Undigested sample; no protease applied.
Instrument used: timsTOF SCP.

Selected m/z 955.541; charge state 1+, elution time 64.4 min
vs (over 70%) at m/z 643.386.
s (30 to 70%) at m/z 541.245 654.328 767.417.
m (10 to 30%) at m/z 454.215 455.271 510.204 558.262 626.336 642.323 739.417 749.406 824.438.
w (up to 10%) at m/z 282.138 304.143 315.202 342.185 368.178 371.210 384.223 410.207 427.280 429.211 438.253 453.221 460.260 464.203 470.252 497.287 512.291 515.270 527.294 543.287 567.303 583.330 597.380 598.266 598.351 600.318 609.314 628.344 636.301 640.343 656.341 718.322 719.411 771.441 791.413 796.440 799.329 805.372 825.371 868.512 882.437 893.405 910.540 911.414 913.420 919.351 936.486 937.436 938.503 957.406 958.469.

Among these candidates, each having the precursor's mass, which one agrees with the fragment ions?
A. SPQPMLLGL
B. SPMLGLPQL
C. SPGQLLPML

A, sequence SPQPMLLGL.

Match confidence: 99%
Fragment assignments:
- internal PML, 342.185
- b(4), 410.207
- internal PQPM, 454.215
- internal PMLL, 455.271
- internal QPML, 470.252
- internal PMLLG, 512.291
- b(5), 541.245
- internal PQPML, 567.303
- a(6), 626.336
- y(6), 643.386
- b(6), 654.328
- a(7), 739.417
- b(7)-H2O, 749.406
- b(7), 767.417
- y(7), 771.441
- a(8), 796.440
- b(8), 824.438
- y(8), 868.512
- parent-NH3, 938.503